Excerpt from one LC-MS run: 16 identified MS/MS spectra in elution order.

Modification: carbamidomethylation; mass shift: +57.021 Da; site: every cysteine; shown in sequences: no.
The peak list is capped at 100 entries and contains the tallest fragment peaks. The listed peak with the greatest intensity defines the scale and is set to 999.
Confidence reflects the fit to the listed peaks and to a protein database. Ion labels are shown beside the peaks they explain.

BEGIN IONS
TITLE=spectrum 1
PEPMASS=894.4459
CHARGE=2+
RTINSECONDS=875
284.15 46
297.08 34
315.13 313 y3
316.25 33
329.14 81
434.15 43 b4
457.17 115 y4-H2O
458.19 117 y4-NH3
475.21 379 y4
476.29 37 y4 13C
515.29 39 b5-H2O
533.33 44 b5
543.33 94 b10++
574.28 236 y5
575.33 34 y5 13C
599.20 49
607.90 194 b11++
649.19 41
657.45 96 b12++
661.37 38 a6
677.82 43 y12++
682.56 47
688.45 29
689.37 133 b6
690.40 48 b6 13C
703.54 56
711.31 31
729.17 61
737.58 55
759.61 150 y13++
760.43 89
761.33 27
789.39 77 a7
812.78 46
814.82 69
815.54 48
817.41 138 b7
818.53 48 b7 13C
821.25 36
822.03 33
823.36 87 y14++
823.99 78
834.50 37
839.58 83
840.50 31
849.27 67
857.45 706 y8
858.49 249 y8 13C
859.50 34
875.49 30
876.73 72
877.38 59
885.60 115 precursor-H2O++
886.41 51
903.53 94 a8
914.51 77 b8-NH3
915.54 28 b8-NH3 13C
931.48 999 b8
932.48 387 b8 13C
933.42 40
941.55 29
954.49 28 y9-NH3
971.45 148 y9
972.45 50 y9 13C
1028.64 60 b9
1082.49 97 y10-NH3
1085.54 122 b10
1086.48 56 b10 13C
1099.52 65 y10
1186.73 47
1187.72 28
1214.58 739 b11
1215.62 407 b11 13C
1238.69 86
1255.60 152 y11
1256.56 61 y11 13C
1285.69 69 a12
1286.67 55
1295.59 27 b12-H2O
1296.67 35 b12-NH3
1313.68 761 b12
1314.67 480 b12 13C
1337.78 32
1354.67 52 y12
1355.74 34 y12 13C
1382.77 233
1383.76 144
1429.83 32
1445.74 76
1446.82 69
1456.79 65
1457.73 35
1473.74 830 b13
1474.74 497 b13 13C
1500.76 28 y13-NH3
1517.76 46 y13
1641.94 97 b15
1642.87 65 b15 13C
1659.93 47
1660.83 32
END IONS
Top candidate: AAQYVRQNPGEVCPAK
Assignment confidence: very high, 99%

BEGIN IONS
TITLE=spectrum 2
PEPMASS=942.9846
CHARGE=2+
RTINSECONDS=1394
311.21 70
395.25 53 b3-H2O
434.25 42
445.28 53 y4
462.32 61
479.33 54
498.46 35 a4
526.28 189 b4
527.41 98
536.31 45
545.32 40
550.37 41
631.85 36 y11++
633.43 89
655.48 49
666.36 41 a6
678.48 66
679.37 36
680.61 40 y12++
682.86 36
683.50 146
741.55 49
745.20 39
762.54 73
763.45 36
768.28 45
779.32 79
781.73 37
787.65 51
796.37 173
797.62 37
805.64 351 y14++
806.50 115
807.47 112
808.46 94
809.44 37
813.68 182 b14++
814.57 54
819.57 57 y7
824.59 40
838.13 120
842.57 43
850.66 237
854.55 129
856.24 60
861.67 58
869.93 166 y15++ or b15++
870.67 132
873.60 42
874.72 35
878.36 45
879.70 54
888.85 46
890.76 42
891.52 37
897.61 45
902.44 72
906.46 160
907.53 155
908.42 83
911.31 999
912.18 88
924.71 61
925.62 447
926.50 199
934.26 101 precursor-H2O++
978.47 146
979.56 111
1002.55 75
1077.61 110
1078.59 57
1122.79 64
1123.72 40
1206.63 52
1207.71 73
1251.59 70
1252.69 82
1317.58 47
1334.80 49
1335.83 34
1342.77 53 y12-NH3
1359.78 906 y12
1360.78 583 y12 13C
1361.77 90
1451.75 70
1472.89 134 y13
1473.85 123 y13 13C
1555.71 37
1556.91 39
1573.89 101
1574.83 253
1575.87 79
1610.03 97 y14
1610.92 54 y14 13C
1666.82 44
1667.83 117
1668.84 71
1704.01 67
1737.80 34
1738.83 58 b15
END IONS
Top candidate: M(ox)KHLPAQDEQVFNAIK
Assignment confidence: very high, 99%

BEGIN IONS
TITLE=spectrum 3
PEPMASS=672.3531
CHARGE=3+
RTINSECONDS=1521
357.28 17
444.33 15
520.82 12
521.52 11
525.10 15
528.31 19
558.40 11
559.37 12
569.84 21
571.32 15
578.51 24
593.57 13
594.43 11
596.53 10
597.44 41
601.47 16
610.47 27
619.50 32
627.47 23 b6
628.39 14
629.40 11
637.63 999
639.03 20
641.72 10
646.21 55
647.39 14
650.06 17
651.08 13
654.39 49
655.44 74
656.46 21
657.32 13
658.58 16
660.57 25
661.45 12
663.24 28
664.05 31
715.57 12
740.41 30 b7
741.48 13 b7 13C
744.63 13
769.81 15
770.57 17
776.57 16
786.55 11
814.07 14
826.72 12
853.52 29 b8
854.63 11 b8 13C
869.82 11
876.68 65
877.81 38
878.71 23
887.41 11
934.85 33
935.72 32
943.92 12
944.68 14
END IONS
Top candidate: ARNADVLICDTAGRLQNK
Assignment confidence: high, 90%

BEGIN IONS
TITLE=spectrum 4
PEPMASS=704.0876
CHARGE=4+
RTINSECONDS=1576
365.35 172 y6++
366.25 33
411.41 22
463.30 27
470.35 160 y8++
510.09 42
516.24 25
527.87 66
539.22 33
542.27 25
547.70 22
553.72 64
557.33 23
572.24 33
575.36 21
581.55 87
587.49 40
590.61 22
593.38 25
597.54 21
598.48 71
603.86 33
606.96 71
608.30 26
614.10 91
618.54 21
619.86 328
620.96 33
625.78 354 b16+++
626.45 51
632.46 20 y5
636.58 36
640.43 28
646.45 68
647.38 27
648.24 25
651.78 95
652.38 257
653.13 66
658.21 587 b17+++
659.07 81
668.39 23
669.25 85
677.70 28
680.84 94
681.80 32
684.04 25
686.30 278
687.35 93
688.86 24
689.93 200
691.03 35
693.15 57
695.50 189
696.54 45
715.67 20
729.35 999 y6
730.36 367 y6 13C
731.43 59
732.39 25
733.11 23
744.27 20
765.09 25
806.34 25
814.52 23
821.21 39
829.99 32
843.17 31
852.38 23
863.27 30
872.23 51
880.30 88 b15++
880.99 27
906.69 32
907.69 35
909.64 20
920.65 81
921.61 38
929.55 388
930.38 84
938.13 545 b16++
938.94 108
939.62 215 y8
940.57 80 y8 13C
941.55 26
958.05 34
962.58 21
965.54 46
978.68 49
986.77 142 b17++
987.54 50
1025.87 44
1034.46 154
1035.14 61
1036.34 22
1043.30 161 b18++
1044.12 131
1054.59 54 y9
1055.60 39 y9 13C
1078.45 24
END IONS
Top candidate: QQNKPNENPEHNDLTDPIPNEELK
Assignment confidence: very high, 99%

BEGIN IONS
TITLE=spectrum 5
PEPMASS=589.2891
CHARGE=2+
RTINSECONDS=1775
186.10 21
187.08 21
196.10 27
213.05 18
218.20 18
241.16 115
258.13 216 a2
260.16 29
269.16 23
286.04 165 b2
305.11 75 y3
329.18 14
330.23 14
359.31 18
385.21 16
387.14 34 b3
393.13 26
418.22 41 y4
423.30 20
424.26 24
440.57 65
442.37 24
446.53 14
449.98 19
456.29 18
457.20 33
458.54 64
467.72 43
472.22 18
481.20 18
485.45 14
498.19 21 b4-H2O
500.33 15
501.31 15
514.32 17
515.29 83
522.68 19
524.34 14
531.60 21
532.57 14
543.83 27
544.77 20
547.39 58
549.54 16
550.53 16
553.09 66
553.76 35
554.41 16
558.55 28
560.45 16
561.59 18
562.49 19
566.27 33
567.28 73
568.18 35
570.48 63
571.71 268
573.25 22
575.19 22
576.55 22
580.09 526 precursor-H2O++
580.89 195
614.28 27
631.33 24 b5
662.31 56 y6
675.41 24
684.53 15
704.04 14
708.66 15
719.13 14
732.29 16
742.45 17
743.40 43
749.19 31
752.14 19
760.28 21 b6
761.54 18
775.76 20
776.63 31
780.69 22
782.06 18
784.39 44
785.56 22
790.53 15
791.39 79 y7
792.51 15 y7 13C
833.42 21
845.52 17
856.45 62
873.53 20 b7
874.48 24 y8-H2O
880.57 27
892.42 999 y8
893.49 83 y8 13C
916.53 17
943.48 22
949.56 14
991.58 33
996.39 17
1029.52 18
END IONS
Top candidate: WVTEDELSAK
Assignment confidence: very high, 99%

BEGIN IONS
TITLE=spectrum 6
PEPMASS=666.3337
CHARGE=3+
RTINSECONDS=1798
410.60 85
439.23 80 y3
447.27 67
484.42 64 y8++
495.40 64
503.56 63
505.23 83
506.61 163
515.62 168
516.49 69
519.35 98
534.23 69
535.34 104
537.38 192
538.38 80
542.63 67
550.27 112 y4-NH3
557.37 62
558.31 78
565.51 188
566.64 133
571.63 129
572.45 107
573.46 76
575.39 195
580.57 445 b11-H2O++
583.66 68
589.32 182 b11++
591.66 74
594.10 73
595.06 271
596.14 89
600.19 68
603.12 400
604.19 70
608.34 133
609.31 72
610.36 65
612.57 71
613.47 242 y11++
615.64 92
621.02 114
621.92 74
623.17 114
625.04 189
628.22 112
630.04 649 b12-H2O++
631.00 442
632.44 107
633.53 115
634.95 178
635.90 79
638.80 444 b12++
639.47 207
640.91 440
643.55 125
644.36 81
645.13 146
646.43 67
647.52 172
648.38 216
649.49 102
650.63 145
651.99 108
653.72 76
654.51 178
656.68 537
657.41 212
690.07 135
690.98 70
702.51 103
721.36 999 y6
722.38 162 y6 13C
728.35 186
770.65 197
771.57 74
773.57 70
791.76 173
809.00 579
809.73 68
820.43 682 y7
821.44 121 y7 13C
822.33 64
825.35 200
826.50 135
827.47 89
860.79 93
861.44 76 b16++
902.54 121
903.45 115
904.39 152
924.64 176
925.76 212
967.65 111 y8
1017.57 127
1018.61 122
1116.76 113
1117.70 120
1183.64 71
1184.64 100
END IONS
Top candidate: NMRLGVTGNSFVGPQYEK
Assignment confidence: very high, 99%

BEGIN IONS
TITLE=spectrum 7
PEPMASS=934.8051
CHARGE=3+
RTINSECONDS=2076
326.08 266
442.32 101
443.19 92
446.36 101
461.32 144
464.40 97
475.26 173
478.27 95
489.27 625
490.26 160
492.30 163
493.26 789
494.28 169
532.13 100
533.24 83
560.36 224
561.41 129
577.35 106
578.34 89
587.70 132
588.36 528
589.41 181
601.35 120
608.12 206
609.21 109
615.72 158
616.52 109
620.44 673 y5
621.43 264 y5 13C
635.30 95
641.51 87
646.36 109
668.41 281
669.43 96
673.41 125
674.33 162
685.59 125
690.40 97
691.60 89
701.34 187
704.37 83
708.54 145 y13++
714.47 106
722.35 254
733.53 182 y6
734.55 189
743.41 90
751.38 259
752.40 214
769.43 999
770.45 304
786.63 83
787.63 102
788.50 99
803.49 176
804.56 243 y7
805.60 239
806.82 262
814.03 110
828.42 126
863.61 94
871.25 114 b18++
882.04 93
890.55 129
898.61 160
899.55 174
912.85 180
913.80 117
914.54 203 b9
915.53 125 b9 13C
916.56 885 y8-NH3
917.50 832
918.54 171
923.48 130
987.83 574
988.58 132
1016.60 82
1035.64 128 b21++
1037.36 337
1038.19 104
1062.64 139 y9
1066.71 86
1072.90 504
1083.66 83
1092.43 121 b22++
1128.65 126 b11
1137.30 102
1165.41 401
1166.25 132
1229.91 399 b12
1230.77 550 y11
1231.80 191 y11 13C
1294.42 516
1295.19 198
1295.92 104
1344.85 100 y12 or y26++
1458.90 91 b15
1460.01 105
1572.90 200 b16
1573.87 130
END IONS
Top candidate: NVGDTRVGDTITSAANPAEEALPGYRK
Assignment confidence: high, 90%

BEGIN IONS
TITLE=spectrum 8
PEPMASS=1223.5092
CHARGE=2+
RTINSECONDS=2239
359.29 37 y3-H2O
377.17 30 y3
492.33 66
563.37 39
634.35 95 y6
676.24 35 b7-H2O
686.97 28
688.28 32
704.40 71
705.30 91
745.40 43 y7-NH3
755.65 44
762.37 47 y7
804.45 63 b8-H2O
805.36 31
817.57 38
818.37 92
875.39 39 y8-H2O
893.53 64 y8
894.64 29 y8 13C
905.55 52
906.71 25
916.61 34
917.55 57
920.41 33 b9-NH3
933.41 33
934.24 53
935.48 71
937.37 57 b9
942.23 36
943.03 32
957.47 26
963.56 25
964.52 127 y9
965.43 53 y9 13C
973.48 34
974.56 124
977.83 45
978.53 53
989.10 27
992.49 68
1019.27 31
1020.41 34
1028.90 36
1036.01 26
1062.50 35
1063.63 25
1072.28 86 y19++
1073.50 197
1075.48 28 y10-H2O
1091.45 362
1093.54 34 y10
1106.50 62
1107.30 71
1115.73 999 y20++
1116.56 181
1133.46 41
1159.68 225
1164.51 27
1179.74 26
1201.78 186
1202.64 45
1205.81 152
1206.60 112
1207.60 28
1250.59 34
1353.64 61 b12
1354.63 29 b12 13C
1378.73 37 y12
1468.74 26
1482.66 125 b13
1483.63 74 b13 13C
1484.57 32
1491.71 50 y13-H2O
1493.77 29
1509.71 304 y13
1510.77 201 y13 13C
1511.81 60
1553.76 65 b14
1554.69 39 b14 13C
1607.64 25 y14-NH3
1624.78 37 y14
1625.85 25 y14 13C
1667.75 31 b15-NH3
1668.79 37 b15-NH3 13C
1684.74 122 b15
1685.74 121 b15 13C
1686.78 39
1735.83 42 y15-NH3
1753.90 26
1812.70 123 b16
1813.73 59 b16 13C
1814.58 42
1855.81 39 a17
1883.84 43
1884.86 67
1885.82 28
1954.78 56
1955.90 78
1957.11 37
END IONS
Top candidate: TDSSTAMQDMREEAMQAADETK
Assignment confidence: very high, 99%

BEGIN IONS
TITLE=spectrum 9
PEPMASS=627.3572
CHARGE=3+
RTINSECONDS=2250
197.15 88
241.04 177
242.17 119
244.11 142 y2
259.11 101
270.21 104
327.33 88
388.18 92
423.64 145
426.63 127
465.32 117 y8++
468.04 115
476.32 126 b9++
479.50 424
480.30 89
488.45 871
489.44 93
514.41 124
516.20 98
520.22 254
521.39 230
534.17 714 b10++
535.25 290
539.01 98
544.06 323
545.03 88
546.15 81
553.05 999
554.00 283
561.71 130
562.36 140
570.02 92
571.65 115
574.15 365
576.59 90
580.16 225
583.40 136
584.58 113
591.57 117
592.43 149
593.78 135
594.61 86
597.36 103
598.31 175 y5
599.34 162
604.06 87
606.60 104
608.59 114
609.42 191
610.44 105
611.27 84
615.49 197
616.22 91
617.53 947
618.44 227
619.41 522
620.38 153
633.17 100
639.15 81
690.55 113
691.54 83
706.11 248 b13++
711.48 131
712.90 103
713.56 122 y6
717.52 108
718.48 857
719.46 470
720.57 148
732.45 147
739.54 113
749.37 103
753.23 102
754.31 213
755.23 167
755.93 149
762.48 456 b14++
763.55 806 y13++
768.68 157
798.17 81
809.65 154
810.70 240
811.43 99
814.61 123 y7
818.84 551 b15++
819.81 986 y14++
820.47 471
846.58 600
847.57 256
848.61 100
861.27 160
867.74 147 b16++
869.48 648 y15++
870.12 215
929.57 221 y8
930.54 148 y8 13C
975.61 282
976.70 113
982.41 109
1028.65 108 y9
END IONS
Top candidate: AAVLNRINVDTDQIIPK
Assignment confidence: very high, 99%

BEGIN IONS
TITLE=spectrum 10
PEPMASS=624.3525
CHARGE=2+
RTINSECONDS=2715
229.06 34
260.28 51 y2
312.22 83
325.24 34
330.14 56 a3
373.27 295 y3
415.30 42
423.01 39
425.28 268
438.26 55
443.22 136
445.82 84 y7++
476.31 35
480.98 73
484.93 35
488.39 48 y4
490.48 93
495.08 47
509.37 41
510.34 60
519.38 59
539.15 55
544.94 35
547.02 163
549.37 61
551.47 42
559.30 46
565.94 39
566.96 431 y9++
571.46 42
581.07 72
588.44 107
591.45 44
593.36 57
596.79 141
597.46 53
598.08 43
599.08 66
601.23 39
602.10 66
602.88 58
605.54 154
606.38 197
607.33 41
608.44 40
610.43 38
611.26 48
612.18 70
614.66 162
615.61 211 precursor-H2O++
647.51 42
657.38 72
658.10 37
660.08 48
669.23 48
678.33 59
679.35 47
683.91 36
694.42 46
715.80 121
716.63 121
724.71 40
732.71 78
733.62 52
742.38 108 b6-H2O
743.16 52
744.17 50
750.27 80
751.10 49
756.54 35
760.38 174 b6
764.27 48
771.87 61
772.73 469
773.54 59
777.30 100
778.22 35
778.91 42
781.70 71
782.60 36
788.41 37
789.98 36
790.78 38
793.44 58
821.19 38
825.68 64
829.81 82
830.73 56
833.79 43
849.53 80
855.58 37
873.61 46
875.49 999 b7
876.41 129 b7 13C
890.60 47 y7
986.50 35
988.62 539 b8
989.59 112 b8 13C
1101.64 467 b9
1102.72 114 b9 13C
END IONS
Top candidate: DLERFVDIIK
Assignment confidence: very high, 98%

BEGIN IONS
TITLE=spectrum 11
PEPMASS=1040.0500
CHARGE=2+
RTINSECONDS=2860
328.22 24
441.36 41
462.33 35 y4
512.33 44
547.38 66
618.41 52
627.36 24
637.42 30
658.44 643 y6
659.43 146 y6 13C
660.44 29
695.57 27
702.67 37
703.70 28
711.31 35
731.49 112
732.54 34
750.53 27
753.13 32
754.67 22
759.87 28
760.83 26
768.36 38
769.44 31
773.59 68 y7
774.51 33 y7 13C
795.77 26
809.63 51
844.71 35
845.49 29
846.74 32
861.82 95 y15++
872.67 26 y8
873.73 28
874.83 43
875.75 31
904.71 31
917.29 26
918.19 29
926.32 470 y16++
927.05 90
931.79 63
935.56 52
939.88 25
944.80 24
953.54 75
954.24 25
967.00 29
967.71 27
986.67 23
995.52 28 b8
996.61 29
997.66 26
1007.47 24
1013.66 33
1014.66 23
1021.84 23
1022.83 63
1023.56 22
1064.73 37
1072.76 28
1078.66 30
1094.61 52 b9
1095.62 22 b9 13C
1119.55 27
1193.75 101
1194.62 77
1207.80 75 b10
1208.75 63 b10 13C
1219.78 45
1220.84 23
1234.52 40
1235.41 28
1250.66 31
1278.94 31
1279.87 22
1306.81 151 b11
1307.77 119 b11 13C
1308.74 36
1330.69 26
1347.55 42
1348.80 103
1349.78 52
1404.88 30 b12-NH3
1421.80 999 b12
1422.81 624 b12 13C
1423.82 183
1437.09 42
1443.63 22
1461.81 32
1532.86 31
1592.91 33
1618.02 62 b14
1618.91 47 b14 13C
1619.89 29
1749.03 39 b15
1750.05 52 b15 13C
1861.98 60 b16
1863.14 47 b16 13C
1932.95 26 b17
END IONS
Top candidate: IDEYGFNRVIVDPVMIAK
Assignment confidence: very high, 99%

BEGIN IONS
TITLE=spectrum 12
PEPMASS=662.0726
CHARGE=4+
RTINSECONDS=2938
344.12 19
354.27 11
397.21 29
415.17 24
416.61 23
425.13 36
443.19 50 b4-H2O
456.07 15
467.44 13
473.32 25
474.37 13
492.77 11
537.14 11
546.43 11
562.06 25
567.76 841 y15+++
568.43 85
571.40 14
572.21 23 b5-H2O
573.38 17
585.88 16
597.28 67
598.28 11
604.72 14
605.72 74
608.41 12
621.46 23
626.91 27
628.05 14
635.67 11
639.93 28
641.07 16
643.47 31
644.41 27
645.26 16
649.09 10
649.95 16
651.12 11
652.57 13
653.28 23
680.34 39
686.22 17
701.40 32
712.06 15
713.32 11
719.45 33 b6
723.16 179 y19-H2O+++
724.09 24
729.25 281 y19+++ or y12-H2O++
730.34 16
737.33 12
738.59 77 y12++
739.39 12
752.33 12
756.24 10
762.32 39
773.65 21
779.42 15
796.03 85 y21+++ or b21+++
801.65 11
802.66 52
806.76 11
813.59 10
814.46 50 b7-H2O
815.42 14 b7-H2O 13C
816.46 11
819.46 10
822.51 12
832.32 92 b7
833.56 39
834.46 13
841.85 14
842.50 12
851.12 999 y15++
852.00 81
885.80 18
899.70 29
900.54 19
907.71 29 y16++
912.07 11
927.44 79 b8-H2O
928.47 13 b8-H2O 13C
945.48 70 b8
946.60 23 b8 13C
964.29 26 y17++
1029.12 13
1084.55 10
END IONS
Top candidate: EMTVEELLPGAFSSEDLHDERKL
Assignment confidence: very high, 99%

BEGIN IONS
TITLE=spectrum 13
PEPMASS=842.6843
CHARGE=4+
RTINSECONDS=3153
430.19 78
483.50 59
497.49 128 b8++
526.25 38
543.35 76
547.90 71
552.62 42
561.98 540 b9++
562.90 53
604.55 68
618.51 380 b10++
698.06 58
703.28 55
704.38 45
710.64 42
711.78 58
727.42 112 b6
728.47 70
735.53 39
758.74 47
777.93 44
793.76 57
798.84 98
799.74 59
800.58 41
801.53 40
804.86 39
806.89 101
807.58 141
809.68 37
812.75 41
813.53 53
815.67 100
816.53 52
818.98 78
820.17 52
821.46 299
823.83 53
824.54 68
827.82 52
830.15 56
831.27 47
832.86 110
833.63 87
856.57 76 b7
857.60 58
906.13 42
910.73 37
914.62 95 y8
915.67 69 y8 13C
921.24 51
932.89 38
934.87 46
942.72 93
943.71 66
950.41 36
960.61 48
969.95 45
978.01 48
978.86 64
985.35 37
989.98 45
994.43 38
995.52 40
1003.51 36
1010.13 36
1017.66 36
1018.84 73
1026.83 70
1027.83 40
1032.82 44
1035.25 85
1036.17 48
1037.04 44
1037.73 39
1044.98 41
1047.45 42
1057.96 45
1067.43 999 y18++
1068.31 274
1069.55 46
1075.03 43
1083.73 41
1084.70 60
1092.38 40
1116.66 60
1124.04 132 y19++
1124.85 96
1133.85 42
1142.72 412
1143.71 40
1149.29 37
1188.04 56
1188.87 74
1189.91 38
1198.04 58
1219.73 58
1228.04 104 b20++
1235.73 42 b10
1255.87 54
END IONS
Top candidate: ARAWLEEHEIPFVERNIFSEPLSIDEIK
Assignment confidence: very high, 99%

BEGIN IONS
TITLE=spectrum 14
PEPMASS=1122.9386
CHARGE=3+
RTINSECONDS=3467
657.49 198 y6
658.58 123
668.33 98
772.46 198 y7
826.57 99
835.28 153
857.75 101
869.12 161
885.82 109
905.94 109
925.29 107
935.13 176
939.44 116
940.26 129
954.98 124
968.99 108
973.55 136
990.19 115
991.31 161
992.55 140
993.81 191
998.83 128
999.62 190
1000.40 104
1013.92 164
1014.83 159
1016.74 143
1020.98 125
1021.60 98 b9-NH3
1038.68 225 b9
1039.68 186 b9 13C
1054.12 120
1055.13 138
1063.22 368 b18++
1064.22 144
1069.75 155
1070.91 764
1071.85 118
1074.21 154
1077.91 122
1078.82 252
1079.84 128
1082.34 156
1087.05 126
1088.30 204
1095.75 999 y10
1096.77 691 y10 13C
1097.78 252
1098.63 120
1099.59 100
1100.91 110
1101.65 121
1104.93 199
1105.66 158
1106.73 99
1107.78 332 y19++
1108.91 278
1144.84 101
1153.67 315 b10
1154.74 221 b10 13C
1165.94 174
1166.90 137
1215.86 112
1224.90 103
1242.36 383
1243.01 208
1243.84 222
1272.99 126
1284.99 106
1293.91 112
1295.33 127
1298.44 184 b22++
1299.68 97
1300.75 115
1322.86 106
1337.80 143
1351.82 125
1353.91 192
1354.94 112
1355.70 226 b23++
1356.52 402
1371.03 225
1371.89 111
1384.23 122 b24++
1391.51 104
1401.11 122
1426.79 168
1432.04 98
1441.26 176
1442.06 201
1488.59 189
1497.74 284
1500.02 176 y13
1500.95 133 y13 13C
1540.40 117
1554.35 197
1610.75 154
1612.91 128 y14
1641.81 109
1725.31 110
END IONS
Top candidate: LVDLNVERVDKEEQSIEQFPLIDGLIINK
Assignment confidence: very high, 99%

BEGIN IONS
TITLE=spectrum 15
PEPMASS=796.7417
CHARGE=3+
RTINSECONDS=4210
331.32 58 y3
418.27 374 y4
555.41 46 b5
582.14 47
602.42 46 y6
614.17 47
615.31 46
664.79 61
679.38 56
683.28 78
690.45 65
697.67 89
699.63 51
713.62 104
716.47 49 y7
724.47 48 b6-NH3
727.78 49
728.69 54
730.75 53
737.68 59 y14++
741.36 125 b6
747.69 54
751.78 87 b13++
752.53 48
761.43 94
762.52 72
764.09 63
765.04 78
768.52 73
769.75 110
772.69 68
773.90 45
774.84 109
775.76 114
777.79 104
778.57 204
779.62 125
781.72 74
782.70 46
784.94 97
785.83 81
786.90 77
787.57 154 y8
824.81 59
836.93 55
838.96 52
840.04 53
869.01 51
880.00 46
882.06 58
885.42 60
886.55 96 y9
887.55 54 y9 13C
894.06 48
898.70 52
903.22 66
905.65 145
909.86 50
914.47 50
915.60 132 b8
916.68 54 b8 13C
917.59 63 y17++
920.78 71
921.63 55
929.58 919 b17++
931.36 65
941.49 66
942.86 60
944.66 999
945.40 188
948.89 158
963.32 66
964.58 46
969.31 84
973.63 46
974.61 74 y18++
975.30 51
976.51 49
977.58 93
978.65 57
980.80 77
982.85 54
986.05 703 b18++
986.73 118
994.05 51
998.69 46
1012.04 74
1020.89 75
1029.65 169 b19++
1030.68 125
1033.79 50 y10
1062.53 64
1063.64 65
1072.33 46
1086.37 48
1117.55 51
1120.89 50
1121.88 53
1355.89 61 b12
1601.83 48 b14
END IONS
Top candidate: IDIVNWSSDPVEFVANALSPSK
Assignment confidence: very high, 99%

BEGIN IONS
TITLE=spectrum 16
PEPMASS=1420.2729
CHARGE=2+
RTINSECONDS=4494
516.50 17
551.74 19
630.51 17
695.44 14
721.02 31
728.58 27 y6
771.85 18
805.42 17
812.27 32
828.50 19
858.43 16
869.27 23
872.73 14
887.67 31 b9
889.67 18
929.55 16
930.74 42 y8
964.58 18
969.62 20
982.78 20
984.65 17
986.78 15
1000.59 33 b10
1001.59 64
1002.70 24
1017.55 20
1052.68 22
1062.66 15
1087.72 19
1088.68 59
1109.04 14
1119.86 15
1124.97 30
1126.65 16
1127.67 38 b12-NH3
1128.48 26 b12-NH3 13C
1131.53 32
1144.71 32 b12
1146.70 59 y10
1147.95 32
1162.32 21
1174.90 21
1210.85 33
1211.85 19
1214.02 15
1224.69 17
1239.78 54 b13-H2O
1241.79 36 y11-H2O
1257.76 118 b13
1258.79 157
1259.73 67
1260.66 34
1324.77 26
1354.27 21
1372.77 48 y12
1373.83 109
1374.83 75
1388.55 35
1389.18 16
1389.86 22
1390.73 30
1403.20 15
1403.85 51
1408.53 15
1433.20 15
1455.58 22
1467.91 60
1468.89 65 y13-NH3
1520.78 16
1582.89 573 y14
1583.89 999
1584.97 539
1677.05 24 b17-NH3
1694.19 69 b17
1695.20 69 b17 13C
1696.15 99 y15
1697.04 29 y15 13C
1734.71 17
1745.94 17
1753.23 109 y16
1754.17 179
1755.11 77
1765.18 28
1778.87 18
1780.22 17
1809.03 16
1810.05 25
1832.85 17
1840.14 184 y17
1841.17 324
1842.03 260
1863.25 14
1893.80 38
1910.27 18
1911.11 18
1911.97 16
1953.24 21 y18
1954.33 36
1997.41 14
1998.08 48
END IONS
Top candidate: AALFDQLAGISGIPILLDTSDPEEIIK
Assignment confidence: very high, 99%

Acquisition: Organism: Bacillus subtilis subsp. subtilis str. 168. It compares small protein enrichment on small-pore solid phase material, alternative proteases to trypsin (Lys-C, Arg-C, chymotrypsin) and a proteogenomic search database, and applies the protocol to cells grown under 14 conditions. Sample details: strain: 168 trp+; material: cells (intracellular proteins); extract: Lys-C digest; method: LTQ Orbitrap Elite, CID. The protease used was trypsin. Frag. method: CID. Fragment m/z values are accurate only to about 0.5.